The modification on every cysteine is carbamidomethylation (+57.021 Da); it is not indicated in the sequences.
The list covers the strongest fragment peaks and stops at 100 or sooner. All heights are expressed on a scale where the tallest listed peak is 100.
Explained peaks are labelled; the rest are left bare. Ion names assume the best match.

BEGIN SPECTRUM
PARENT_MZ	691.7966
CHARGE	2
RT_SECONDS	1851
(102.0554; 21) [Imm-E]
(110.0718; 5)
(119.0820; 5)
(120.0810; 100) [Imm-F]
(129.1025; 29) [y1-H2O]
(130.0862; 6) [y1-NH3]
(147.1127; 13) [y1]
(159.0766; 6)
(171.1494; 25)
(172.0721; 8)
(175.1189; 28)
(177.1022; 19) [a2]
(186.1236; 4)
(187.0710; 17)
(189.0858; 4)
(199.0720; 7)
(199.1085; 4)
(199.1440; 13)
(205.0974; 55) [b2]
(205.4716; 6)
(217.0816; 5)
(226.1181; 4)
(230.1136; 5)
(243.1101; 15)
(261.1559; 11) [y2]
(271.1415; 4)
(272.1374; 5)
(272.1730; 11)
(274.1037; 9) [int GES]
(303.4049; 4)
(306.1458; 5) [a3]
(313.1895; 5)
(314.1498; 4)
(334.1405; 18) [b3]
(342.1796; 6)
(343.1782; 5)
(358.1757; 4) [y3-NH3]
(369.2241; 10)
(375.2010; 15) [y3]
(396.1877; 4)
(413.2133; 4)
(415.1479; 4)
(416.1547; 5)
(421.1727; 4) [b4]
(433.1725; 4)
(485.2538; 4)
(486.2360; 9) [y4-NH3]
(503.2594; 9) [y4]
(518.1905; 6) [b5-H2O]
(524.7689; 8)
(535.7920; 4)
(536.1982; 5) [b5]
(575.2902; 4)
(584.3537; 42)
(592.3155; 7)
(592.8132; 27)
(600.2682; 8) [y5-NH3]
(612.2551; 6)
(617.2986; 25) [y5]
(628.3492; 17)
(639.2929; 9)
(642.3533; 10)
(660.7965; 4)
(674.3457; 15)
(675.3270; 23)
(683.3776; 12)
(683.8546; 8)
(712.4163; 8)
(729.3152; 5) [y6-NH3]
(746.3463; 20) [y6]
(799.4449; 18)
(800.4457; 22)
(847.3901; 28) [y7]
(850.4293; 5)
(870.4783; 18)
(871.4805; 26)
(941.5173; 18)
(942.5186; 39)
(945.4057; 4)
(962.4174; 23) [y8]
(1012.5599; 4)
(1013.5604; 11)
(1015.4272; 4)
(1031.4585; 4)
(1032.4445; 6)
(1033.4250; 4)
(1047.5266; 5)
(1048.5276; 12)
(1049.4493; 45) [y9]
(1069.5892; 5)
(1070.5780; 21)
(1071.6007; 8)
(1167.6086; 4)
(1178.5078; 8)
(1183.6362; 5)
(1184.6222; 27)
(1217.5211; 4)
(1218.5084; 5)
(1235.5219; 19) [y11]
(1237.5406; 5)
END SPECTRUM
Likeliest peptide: FGESDTENQNNK - 99%
Mods: none
Precursor mass error: +2.9 ppm
Matched intensity: 41%
Backbone bonds with an ion: 11 of 11
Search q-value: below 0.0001
Source protein: Eukaryotic translation initiation factor 2-alpha kinase 1 (EIF2AK1, Q9BQI3)
Organism: Homo sapiens
Observed mass: 1381.579 Da
Residues the ladder does not order: none

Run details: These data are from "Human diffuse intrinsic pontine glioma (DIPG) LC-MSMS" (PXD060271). The sample analysed here came from Homo sapiens. Whole cell lysates pulled down with anti-Flag affinity gel; eluates run on SDS-PAGE, Coomassie-stained, all bands excised and in-gel digested; LC-MS/MS on Q Exactive HF; proteins searched against human UniProt at 1% FDR. The protease here was trypsin. Tandem mass spectra were obtained on Q Exactive HF by means of HCD fragmentation.